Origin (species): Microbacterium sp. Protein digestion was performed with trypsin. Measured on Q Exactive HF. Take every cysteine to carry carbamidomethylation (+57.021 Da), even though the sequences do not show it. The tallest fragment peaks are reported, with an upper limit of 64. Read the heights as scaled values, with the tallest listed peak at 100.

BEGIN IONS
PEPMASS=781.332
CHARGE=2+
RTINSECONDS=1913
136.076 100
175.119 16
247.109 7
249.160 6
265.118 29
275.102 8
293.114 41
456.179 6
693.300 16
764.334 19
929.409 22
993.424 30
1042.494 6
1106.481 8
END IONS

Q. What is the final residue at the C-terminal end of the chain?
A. R, arginine.

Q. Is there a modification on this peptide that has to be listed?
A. Affirmative: oxidation on M11.

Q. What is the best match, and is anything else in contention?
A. EYYINDAGAQM(ox)DR - 0.99

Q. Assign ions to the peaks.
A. imm. Y at 136.076, b2 at 293.114, y9 at 993.424, a2 at 265.118, y9-CH4SO at 929.409, y7 at 764.334, y1 at 175.119, y6 at 693.300, y10 at 1106.481, b2-H2O at 275.102, b3 at 456.179, y10-CH4SO at 1042.494

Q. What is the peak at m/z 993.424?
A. Peak at m/z 993.424, assigned y9: the last 9 residues (NDAGAQMDR), charge 1+.

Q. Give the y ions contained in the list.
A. y1, y6, y7, y9 and y10.

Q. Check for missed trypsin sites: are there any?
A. Missed cleavages: none.